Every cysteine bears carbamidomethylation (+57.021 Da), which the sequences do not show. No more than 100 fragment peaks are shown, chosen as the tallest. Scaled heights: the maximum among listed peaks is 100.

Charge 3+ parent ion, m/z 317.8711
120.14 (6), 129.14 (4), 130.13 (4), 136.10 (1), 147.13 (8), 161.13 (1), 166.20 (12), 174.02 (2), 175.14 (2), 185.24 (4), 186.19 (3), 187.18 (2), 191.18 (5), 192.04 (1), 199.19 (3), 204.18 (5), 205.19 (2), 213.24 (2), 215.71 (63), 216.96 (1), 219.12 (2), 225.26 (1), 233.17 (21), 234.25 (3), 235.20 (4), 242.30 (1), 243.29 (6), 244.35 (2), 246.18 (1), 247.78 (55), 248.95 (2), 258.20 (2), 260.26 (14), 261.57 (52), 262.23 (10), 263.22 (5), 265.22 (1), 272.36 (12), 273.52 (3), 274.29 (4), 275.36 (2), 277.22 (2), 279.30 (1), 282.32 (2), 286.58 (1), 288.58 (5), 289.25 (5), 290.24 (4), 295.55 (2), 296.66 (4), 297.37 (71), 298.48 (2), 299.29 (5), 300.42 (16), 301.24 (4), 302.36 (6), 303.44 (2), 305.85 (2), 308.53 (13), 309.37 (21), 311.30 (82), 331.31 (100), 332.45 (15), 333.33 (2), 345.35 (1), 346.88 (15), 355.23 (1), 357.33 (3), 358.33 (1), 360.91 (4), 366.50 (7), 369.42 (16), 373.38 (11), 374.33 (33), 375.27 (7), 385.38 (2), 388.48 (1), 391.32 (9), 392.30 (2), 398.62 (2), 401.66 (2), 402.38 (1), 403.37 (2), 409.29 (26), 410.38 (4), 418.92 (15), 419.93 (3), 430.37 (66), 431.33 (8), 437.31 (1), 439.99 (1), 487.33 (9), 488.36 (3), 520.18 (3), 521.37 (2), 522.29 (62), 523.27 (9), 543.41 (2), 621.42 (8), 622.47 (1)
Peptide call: SHAILVALK
Posterior probability: 0.99
Modifications: none | Theoretical neutral mass: 950.5913 Da | Precursor error: +0.2 ppm | Matched intensity: 53% | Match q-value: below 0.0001 | Precursor neutral mass: 950.591 Da | Residues whose order the peaks leave open: S1-I4
Ion assignments: y1-H2O at 129.14, y1 at 147.13, y3(2+) at 166.20, y4(2+) at 215.71, y2 at 260.26, b5(2+) at 261.57, y5(2+) at 272.36, b6(2+) at 311.30, y3 at 331.31, b7(2+) at 346.88, b4 at 409.29, b4+i at 410.38, y4 at 430.37, y4+i at 431.33, b5 at 522.29, b5+i at 523.27, y5 at 543.41, b6 at 621.42, b6+i at 622.47

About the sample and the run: Sample organism: Magallana gigas. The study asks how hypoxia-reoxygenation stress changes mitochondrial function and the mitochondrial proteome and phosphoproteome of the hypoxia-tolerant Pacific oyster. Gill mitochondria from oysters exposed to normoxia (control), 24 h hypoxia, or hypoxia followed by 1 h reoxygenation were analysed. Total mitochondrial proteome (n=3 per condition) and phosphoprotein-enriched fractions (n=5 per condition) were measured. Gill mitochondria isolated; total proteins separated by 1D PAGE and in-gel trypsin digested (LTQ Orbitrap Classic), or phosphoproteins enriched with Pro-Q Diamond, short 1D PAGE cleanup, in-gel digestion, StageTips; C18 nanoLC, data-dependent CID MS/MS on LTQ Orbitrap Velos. Sample details: material: gill mitochondria; extract: phosphoprotein-enriched mitochondrial proteins. Cleavage enzyme: trypsin. Fragmentation used: CID. Fragment tolerance: 0.5 m/z.